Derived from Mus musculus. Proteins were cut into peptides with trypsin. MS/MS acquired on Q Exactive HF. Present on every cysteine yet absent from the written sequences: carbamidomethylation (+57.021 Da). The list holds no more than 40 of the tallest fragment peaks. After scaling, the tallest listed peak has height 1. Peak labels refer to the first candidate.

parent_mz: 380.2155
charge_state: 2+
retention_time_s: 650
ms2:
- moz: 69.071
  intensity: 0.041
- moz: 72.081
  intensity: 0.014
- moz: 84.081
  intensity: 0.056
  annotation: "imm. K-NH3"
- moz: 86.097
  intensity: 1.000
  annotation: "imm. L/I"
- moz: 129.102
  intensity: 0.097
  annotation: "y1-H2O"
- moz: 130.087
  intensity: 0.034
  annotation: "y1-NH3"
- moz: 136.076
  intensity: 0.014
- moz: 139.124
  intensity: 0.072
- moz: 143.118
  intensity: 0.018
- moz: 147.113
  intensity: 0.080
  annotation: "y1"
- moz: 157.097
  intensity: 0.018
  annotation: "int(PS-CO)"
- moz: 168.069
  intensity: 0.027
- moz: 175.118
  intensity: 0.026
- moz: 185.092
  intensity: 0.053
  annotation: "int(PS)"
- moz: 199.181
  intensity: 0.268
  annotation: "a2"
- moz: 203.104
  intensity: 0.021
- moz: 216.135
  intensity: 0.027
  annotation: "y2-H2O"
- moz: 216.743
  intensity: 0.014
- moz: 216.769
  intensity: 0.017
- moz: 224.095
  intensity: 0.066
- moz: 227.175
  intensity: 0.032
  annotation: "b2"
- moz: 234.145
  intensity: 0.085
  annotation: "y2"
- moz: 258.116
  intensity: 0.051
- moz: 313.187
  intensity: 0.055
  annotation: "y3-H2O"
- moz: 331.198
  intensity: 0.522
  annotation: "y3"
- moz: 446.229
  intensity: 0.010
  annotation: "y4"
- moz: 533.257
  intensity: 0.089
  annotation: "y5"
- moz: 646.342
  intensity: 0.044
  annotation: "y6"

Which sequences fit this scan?
ILSDPSK
Match probability: 99%
Other possibilities: none in contention